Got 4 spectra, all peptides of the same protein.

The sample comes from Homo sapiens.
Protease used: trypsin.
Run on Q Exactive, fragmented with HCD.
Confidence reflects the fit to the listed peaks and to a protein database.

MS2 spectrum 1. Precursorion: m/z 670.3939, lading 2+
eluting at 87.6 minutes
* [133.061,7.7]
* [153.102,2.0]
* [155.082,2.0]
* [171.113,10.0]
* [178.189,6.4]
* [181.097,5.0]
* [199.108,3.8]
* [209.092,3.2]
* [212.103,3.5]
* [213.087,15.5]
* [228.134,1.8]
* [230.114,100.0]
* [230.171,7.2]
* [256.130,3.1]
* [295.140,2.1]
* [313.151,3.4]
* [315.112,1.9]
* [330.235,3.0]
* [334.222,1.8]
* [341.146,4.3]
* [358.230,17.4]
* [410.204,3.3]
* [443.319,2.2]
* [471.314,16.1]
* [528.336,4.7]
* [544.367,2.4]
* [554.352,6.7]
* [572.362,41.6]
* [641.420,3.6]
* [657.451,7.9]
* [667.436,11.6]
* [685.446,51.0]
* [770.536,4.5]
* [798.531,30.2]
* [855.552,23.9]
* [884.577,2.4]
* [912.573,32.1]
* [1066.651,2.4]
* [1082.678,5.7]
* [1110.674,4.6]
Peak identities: 133.061 [y1] | 230.114 [y2] | 358.230 [b1] | 471.314 [b2] | 572.362 [b3] | 685.446 [b4] | 798.531 [b5] | 855.552 [b6] | 912.573 [b7] | 1110.674 [b9] | 212.103 [y2-H2O] | 213.087 [y2-NH3] | 313.151 [y3-H2O] | 410.204 [y4-H2O] | 554.352 [b3-H2O] | 667.436 [b4-H2O] | 330.235 [a1] | 443.319 [a2] | 544.367 [a3] | 657.451 [a4] | 770.536 [a5] | 884.577 [a7] | 1082.678 [a9] | 155.082 [int GP] | 171.113 [int LG] | 181.097 [int PT-H2O] | 199.108 [int PT] | 228.134 [int LGG] | 256.130 [int GPT] | 230.171 [intact tag]
Peptide candidates:
1. [TMT6plex]-QLTLLGGPTPN (prob. 0.99)

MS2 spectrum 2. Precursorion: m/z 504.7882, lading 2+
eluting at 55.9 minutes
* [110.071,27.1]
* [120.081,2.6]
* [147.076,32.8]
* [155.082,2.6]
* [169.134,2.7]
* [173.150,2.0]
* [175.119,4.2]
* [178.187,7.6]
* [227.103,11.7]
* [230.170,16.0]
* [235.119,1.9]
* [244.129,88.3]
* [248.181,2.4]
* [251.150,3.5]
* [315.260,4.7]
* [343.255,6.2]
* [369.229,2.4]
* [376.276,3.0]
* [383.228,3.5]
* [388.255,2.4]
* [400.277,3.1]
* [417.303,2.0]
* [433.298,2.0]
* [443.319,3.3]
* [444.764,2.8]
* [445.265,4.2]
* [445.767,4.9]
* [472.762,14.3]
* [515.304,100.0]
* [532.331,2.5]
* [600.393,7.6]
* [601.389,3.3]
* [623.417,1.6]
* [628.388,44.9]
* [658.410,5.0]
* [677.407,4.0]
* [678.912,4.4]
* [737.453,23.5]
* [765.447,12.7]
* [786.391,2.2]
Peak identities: 147.076 [y1] | 244.129 [y2] | 343.255 [b1] | 400.277 [b2] | 515.304 [b3] | 628.388 [b4] | 765.447 [b5] | 383.228 [b5++] | 227.103 [y2-NH3] | 315.260 [a1] | 600.393 [a4] | 737.453 [a5] | 235.119 [int HP] | 251.150 [int LH] | 110.071 [immonium H] | 230.170 [intact tag]
Peptide candidates:
1. [TMT6plex]-IGDLHPQ (prob. 0.98)

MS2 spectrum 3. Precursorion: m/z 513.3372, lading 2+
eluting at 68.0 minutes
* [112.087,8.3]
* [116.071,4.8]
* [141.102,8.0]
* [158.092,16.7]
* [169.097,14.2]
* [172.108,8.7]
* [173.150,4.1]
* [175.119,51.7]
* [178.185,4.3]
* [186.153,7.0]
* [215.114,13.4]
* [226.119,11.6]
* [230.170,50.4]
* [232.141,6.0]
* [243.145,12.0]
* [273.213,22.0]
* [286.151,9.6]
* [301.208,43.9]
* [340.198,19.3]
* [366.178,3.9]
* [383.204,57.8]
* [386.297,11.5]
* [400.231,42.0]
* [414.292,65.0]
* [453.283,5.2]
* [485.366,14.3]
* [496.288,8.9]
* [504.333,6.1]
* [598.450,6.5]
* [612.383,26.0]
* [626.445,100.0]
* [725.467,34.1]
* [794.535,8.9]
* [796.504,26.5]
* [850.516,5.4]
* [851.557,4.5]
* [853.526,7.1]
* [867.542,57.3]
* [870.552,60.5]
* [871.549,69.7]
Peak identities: 175.119 [y1] | 232.141 [y2] | 400.231 [y4] | 612.383 [y6] | 725.467 [y7] | 301.208 [b1] | 414.292 [b2] | 626.445 [b4] | 794.535 [b6] | 851.557 [b7] | 158.092 [y1-NH3] | 215.114 [y2-NH3] | 286.151 [y3-NH3] | 383.204 [y4-NH3] | 496.288 [y5-NH3] | 273.213 [a1] | 386.297 [a2] | 485.366 [a3] | 598.450 [a4] | 504.333 [p-H2O++] | 141.102 [int PA-CO] | 169.097 [int PA] | 226.119 [int PAG] | 112.087 [immonium R-NH3] | 230.170 [intact tag]
Peptide candidates:
1. [TMT6plex]-ALVLPAGR (prob. 0.98)

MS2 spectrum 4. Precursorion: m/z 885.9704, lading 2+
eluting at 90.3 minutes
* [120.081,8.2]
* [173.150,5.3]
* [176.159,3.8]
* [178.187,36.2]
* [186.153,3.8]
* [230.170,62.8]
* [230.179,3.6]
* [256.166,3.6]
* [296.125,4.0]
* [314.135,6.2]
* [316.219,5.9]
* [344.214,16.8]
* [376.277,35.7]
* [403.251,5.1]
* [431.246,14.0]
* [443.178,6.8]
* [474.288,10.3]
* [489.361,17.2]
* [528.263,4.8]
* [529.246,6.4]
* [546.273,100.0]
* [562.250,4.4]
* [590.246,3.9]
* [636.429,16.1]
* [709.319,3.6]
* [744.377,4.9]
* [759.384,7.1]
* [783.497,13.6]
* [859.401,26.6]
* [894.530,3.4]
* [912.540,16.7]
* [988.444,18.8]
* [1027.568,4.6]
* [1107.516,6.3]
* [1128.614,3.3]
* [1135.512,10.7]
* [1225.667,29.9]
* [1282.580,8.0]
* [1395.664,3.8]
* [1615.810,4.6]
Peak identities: 376.277 [y1] | 489.361 [y2] | 636.429 [y3] | 783.497 [y4] | 912.540 [y5] | 1027.568 [y6] | 1128.614 [y7] | 1225.667 [y8] | 344.214 [b1] | 431.246 [b2] | 546.273 [b3] | 744.377 [b5] | 859.401 [b6] | 988.444 [b7] | 1135.512 [b8] | 1282.580 [b9] | 1395.664 [b10] | 894.530 [y5-H2O] | 528.263 [b3-H2O] | 529.246 [b3-NH3] | 316.219 [a1] | 403.251 [a2] | 1107.516 [a8] | 296.125 [int DPT-H2O] | 314.135 [int DPT] | 443.178 [int PTDE] | 590.246 [int PTDEF] | 120.081 [immonium F] | 230.170 [intact tag]
Peptide candidates:
1. [TMT6plex]-NSDPTDEFFLK[TMT6plex] (prob. 0.99)

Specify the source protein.
Collagen alpha-3(VI) chain (COL6A3, P12111).